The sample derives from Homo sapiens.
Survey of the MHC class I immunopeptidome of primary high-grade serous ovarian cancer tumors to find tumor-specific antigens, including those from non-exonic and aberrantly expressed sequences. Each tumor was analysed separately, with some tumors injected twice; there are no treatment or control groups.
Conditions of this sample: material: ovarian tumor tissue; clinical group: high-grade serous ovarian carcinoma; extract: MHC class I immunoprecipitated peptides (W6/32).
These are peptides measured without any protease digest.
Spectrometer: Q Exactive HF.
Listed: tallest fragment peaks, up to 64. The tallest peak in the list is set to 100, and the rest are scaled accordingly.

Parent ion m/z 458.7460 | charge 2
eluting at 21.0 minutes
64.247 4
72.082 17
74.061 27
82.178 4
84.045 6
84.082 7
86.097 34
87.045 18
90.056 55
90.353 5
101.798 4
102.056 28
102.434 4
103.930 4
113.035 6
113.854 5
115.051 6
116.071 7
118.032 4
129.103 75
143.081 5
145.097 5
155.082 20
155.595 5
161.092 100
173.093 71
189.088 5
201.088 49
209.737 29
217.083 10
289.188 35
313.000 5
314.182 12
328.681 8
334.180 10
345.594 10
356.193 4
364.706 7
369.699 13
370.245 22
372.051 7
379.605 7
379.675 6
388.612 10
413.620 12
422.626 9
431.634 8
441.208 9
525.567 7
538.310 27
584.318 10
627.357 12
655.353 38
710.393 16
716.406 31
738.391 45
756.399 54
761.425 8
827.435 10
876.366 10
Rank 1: AELRNATAA, 0.98
Monoisotopic mass: 915.4774 Da; Matched intensity: 54%; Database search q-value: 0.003; Source protein: Runt-related transcription factor 1 (RUNX1, Q01196); Protein positions: 115-123; Measured neutral mass: 915.477 Da
Fragment annotation: 74.061 = imm. T, 84.045 = imm. E-H2O, 86.097 = imm. L/I, 90.056 = y1, 102.056 = imm. E, 143.081 = y2-H2O, 161.092 = y2, 173.093 = a2, 201.088 = b2, 369.699 = b7-H2O^2+, 584.318 = b5, 627.357 = a6, 655.353 = b6, 716.406 = y7, 738.391 = b7-H2O, 756.399 = b7, 827.435 = b8